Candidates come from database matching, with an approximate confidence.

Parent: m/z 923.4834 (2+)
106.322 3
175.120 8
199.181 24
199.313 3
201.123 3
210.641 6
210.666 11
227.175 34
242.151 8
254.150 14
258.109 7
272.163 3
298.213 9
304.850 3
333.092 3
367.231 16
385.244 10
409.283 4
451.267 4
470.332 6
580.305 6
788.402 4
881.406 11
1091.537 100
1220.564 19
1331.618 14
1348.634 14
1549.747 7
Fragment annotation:
* 1091.537 = y9
* 227.175 = b2
* 199.181 = a2
* 1220.564 = y10
* 367.231 = b4-H2O
* 1348.634 = y11
* 1331.618 = y11-NH3
* 881.406 = y7
* 385.244 = b4
* 298.213 = b3
* 242.151 = internal-LQ
* 175.120 = y1
* 258.109 = internal-QE
* 580.305 = y4
* 451.267 = y3
* 201.123 = internal-SL
Shortlist:
- LLASLQEPIGEDELYR [secure]
Modified residues: none; Chemical formula: C82H132N20O28; Theoretical neutral mass: 1844.9520 Da; Precursor error: +0.1 ppm; Matched intensity: 81%; Protein: Release factor glutamine methyltransferase (prmC, P45873); Observed mass: 1844.952 Da

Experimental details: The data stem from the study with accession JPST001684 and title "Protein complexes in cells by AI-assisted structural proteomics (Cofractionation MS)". The sample material stems from Bacillus subtilis subsp. subtilis str. 168. Experimental condition: strain: 168. Proteins were proteolysed with trypsin. The measurements were made on Q Exactive.